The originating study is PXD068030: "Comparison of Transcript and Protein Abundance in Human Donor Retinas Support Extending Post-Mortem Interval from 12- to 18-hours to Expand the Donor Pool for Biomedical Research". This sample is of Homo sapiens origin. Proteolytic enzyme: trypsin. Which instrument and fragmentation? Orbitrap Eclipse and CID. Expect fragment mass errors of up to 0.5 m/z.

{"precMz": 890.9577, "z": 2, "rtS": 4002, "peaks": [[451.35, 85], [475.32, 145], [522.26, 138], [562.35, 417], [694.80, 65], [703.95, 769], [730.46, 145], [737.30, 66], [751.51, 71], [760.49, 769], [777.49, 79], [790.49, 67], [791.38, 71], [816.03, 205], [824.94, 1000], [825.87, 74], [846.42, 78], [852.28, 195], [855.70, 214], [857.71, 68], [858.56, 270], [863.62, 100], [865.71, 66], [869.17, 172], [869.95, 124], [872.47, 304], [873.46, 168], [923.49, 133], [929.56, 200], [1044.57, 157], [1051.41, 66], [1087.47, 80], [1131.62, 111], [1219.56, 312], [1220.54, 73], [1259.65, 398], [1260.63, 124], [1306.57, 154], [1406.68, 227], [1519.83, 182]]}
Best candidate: (tmtpro)-GLSPAQADSQFLEN, probability 99%
Share of listed intensity explained: 43%
Cleavages seen: 10 of 13
From protein: Band 4.1-like protein 2 (EPB41L2, O43491)
Protein positions: 384-397
Taxon: Homo sapiens
Cleavage: one end was not made by the enzyme
Labelled peaks: b2 (475.32); y4 (522.26); b3 (562.35); b5 (730.46); y6 (737.30); y7 (852.28); b6 (858.56); y8 (923.49); b7 (929.56); b8 (1044.57); y9 (1051.41); b9 (1131.62); y11 (1219.56); y11 M+1 (1220.54); b10 (1259.65); b10 M+1 (1260.63); y12 (1306.57); b11 (1406.68); b12 (1519.83)